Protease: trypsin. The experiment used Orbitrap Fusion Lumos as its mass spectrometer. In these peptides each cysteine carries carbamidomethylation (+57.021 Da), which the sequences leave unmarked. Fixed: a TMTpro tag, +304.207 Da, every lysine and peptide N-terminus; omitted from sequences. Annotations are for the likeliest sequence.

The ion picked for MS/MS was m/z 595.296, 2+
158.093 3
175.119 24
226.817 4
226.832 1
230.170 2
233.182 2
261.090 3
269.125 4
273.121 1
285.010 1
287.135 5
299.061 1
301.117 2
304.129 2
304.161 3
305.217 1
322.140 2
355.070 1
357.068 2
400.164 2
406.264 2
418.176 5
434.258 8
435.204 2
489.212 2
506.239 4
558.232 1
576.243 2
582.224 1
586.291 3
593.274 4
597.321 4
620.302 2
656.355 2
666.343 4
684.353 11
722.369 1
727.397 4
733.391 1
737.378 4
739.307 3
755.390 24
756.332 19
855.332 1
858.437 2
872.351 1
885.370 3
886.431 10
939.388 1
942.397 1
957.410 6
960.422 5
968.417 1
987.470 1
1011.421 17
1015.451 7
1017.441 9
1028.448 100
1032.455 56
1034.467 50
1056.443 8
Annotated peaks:
158.093,y1-17
175.119,y1
287.135,y2-17
304.129,YSA-18 internal
304.161,y2
305.217,whole tag
322.140,YSA internal
406.264,a1
418.176,y3-17
434.258,b1
435.204,y3
489.212,y4-17
506.239,y4
576.243,y5-17
586.291,p-18^2
593.274,y5
597.321,b2
656.355,a3
666.343,b3-18
684.353,b3
727.397,a4
737.378,b4-18
739.307,y6-17
755.390,b4
756.332,y6
858.437,a5
886.431,b5
Candidate peptides:
#1 EYSAMER (confidence 99%)
Modifications: only the fixed ones